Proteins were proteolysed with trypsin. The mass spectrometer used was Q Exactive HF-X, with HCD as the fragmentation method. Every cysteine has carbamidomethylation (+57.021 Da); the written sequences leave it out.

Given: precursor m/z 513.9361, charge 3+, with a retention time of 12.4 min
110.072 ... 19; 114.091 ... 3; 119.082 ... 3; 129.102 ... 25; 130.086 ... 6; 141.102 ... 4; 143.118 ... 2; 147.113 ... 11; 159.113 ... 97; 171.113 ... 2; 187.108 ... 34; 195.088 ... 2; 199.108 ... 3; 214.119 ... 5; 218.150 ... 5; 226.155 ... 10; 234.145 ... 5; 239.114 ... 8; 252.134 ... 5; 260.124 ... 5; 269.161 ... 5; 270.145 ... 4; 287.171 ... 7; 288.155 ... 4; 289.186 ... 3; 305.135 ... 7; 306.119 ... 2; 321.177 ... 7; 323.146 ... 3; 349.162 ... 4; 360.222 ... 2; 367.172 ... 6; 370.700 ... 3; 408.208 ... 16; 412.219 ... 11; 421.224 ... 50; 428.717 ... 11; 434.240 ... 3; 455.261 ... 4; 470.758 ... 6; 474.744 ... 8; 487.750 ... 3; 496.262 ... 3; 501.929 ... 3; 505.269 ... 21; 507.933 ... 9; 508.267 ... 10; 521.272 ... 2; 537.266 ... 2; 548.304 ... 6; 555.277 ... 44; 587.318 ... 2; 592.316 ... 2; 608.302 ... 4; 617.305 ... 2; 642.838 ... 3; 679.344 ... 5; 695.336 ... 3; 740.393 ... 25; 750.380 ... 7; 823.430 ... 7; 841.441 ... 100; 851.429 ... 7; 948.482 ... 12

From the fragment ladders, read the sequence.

From precursor m/z 513.9361 and charge 3+, the neutral mass comes to 1538.786 Da.

The y ladder begins at 19.018 (water plus a proton) and is read from the C-terminus:
y1 147.113: +128.095 = K
y2 218.150: +71.037 = A
y3 289.186: +71.036 = A
y4 360.222: +71.036 = A
y6 548.304: +188.082 = a gap consistent with S + T
y7 679.344: +131.040 = M
y8 750.380: +71.036 = A
y9 851.429: +101.049 = T
y10 948.482: +97.053 = P
Gap from the last y ion to MH+: 591.31 = an unresolved gap

b ions read from the N-terminal end; the starting point is a proton (1.007):
b2 239.114: +238.107 = a gap consistent with H + T
b3 367.172: +128.058 = Q
b5 592.316: +225.144 = a gap consistent with K + P

The steps fix <238.107>Q<225.144>PTAM<188.082>AAAK, where a mass stands for residues that they leave open.

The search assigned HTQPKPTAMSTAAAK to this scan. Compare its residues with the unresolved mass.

- HT: calculated 238.107, observed 238.107
- PK: calculated 225.148, observed 225.144
- ST: calculated 188.080, observed 188.082
Peptide mass: 1538.788 Da (calculated).

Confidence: 0.99
Assignments: 110.07 (imm(H)), 129.10 (y1-H2O), 130.09 (y1-NH3), 147.11 (y1), 214.12 (internal AAA), 218.15 (y2), 239.11 (b2), 252.13 (internal PTA-H2O), 260.12 (internal STA), 270.15 (internal PTA), 289.19 (y3), 349.16 (b3-H2O), 360.22 (y4), 367.17 (b3), 455.26 (internal TQPK), 474.74 (y10++), 487.75 (b9-H2O++), 507.93 (prec-H2O+++), 508.27 (prec-H2O+++ isotope), 548.30 (y6), 587.32 (y12++), 592.32 (b5), 617.31 (b12-H2O++), 642.84 (y13-NH3++), 679.34 (y7), 750.38 (y8), 851.43 (y9), 948.48 (y10)